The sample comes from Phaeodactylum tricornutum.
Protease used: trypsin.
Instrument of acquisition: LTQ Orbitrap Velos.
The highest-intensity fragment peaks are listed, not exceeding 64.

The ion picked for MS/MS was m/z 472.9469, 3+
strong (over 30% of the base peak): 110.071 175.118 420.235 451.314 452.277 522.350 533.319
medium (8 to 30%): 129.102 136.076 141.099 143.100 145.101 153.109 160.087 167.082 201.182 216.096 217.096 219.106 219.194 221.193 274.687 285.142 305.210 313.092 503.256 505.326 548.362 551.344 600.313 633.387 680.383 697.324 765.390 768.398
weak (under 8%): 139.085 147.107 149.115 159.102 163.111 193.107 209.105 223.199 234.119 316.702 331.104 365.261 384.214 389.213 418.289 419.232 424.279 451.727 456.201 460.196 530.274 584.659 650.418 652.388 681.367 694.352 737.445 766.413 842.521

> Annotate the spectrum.
305.210 (intact tag) | 420.235 (b1) | 451.314 (y1) | 505.326 (a2) | 522.350 (y2) | 533.319 (b2) | 633.387 (y3-NH3) | 652.388 (a3) | 680.383 (b3) | 737.445 (y4)

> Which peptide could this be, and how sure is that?
[+304.2054]-DIFSQAK[+304.2054] (prob. 98%)

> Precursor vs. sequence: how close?
Since the calculated m/z is 472.9484, the error works out to -3.2 ppm.

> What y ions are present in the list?
y1, y2 and y4.

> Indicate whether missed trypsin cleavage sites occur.
Missed cleavages: none.

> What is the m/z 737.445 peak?
m/z: 737.445 | Ion: y4 | Description: the last 4 residues (SQAK), charge 1+